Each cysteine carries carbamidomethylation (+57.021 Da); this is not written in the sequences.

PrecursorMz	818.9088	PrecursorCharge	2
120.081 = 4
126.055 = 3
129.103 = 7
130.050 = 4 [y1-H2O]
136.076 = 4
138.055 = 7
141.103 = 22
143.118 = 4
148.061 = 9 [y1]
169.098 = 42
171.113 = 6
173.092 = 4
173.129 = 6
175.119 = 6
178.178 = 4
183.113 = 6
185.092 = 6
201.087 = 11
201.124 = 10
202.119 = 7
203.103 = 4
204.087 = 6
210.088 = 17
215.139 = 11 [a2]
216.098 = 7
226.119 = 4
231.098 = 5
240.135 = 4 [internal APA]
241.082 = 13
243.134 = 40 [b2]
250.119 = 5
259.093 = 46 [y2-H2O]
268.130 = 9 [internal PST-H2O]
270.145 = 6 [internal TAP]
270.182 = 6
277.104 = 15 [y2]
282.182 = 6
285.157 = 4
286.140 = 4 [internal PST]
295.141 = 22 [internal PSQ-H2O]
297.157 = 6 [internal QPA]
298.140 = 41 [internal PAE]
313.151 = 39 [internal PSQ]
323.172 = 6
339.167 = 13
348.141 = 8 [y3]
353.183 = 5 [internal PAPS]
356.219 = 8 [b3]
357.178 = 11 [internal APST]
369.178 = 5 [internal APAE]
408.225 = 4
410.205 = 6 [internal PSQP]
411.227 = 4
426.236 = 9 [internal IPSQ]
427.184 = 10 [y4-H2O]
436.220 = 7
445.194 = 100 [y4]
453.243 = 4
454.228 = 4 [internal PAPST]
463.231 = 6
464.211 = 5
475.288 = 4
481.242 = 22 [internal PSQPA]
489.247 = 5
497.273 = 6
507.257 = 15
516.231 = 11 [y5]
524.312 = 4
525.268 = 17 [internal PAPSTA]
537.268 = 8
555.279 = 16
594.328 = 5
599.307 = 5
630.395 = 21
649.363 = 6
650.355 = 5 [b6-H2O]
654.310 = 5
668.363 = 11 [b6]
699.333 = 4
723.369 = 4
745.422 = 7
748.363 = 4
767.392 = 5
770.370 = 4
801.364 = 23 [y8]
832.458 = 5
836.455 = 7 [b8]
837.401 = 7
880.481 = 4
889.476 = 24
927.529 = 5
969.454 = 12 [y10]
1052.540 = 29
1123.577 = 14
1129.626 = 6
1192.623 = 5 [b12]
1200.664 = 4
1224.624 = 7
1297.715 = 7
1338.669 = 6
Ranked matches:
1) LEIPSQPAPSTAPAEE (0.99)
Monoisotopic mass: 1635.7992 Da; Intensity explained: 51%; Bonds covered: 9 of 15; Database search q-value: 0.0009; Specificity: one end was not made by the enzyme; Order not fixed by the main ion series: L1-E2, P4-Q6, P7-A8, P9-T11

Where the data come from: Digested with trypsin. Note that the data were acquired on Orbitrap Fusion Lumos with HCD fragmentation.